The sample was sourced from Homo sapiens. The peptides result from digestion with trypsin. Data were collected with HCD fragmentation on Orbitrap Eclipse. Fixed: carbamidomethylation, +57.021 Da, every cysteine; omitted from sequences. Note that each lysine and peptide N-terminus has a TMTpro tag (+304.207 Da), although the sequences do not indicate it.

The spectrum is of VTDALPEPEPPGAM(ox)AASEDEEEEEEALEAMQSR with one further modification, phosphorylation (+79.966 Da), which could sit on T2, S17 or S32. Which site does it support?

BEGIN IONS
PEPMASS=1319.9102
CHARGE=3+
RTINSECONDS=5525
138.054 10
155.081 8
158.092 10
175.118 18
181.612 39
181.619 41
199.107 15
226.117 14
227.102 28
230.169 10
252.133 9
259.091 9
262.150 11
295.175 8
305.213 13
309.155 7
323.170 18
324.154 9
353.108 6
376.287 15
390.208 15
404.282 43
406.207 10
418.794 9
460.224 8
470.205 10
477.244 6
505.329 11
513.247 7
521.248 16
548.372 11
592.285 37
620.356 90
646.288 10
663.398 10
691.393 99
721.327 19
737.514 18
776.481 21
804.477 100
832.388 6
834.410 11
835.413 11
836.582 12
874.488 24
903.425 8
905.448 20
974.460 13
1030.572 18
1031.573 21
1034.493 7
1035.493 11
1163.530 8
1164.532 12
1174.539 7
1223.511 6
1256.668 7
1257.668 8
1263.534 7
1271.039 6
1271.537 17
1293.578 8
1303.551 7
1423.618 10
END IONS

The site turns out to be S17: VTDALPEPEPPGAM(ox)AAS(ph)EDEEEEEEALEAMQSR. The ion evidence from b3 at 620.356, b4 at 691.393 and b5 at 804.477 matches a modified S17 and not a modification on T2. The signal assigned to y5 at 592.285, y6 at 721.327 and y8 at 905.448 is compatible with S17 and not with S32.

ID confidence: 99%
Peaks accounted for:
804.477	b5
691.393	b4
620.356	b3
404.282	b1
592.285	y5
227.102	internal PE
1031.573	b7 isotope
776.481	a5
905.448	y8
721.327	y6
323.170	internal PPGA
1030.572	b7
175.118	y1
521.248	y4
390.208	y3
376.287	a1
199.107	internal PE-CO
226.117	internal PGA
305.213	intact tag
262.150	y2
505.329	b2
835.413	y7 isotope
834.410	y7
663.398	a4
158.092	y1-NH3
470.205	internal PPGAM(ox)
259.091	internal EE
252.133	internal PPG
324.154	internal PEP
1257.668	b9 isotope
1163.530	y10
155.081	internal PG
1034.493	y9
1256.668	b9